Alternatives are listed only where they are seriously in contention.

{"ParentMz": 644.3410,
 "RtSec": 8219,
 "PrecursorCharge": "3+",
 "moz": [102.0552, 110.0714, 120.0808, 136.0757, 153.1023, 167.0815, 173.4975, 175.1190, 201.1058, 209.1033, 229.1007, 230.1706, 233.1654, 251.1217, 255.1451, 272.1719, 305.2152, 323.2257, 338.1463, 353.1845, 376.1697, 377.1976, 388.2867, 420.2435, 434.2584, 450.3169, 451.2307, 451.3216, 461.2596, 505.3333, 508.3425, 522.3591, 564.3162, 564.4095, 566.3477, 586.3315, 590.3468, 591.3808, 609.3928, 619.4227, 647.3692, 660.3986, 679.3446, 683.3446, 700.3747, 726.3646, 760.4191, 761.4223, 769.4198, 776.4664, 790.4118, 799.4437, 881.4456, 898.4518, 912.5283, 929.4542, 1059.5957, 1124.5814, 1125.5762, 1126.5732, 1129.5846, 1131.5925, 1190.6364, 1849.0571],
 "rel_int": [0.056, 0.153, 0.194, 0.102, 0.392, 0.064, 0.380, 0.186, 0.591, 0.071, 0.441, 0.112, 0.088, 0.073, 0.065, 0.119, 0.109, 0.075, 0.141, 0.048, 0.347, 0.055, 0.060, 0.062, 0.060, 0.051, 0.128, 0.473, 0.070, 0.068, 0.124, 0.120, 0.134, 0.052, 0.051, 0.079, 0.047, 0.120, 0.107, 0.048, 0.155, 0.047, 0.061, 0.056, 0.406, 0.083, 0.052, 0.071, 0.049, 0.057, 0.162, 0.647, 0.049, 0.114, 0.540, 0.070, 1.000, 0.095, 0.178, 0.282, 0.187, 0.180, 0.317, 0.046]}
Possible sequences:
* AHEILPELVC(cam)C(cam)SAK(tmtpro) (confidence 0.99)
Modifications: carbamidomethylation on C10, carbamidomethylation on C11 and a TMTpro tag on K14 | Explained intensity: 19% | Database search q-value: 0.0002 | Neutral mass: 1930.001 Da
Peak assignments:
ion	m/z
y1+	451.32
b7+	790.41
Imm-H	110.07
b3+	338.15
b5+	564.32
b4+	451.23
y3-H2O+	591.38
y2+	522.36
cleaved tag	305.22
y3+	609.39
y7-NH3+	1124.58
b2+	209.10
y5+	929.45
y2-NH3+	505.33
Imm-E	102.06
y4+	769.42

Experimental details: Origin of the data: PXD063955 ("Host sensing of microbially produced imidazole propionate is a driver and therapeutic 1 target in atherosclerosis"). Sample species: Mus musculus. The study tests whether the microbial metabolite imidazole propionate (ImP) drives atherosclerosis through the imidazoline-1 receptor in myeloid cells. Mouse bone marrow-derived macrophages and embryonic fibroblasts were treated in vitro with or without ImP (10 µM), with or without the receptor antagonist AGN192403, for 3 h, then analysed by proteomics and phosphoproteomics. Protease: trypsin. Instrument: Orbitrap Fusion (fragmentation by HCD).